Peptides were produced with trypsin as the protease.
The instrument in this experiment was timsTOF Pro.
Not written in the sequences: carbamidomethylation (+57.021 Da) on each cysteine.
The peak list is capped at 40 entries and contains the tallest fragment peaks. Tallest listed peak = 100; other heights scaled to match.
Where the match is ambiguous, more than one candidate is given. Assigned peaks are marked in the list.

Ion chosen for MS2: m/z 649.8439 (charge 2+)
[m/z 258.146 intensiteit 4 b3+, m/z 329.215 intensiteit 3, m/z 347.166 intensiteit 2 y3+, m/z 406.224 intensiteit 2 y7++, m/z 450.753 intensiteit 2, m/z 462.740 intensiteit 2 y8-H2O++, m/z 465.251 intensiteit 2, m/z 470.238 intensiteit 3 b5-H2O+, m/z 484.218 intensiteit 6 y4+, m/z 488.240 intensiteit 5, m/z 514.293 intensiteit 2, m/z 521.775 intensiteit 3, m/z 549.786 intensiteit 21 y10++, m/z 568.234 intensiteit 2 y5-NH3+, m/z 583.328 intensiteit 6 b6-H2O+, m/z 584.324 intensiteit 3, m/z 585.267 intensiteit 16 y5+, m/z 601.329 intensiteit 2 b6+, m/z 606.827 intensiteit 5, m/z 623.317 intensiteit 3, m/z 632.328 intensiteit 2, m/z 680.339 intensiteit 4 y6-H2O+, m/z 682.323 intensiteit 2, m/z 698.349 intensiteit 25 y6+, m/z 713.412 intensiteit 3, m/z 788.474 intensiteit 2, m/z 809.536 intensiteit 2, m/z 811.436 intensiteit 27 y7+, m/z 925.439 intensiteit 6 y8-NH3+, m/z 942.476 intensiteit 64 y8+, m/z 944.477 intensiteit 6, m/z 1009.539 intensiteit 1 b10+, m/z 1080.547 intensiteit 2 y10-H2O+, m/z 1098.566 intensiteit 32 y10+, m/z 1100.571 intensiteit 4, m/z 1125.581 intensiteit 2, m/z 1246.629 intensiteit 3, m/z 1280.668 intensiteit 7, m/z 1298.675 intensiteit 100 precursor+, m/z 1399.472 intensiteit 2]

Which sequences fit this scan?
SIGVMILTHGDR
Match confidence: 0.99

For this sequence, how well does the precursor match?
Theoretical m/z 649.8479; mass error -6.2 ppm.

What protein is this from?
proline--tRNA ligase (PDIGIT_LOCUS1736, A0A9W4XHH2), residues 315 to 326.

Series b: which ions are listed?
b3, b6 and b10.

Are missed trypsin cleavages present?
No missed cleavages.